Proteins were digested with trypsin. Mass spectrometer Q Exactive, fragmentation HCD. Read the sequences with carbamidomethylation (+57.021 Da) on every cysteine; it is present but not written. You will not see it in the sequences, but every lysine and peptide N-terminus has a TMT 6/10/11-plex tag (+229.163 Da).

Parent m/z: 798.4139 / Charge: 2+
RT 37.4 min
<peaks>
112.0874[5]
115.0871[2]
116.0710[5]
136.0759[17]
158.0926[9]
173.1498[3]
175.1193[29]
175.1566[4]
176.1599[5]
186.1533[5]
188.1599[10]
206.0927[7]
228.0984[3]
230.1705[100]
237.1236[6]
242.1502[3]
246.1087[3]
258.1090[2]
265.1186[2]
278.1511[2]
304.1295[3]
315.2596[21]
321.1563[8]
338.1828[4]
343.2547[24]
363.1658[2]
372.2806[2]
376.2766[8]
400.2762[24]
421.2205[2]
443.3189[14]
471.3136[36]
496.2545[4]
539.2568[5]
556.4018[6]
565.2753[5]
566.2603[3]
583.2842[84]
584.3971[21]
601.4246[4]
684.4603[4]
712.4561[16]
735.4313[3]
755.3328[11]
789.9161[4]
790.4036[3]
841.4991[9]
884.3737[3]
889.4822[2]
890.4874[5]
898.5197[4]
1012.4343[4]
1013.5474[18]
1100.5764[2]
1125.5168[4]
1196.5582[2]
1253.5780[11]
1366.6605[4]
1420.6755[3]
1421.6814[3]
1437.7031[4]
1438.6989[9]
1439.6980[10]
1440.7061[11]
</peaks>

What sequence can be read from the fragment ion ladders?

The neutral mass is 1594.813 Da for the 2+ precursor at m/z 798.4139.

The y-ion series, read from the C-terminus, with a start of 19.018 (water plus a proton):
y1 175.1193: +156.1015 = R
y2 338.1828: +163.0635 = Y
y4 496.2545: +158.0717 = a gap (could be A + S, or G + T, in either order)
y5 583.2842: +87.0297 = S
y7 755.3328: +172.0486 = a gap (could be D + G, in either order)
y8 884.3737: +129.0409 = E
y9 1012.4343: +128.0606 = Q
y10 1125.5168: +113.0825 = L/I
y11 1196.5582: +71.0414 = A
y12 1253.5780: +57.0198 = G
Intact peptide (MH+) less the final y ion: 342.24 = L/I with the terminal +229.16

b ladder, read from the N-terminal end, beginning with a proton (1.007):
b1 343.2547: +342.2474 = L/I with the terminal +229.16
b2 400.2762: +57.0215 = G
b3 471.3136: +71.0374 = A
b4 584.3971: +113.0835 = L/I
b5 712.4561: +128.0590 = Q
b6 841.4991: +129.0430 = E
b7 898.5197: +57.0206 = G
b8 1013.5474: +115.0277 = D
b9 1100.5764: +87.0290 = S

Putting the steps together: LGALQEGDS[gap 158.0717]YR. This is not a full sequence. Leu and Ile weigh the same, so both are written L.

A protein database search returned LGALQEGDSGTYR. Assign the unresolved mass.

158.0717: GT, 158.069 by calculation
The peptide's calculated mass is 1594.815 Da.

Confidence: very high
Fragment assignments: immonium R-NH3 112.0874, immonium Y 136.0759, y1-NH3 158.0926, y1 175.1193, SGT-H2O internal 228.0984, tag ion 230.1705, TY-CO internal 237.1236, LQ internal 242.1502, SGT internal 246.1087, QE internal 258.1090, TY internal 265.1186, a1 315.2596, y2-NH3 321.1563, y2 338.1828, b1 343.2547, a2 372.2806, b2 400.2762, y3-H2O 421.2205, a3 443.3189, b3 471.3136, y4 496.2545, a4 556.4018, y5-H2O 565.2753, y5-NH3 566.2603, y5 583.2842, b4 584.3971, a5 684.4603, b5 712.4561, y7 755.3328, b6 841.4991, y8 884.3737, b7 898.5197, y9 1012.4343, b8 1013.5474, b9 1100.5764, y10 1125.5168, y11 1196.5582, y12 1253.5780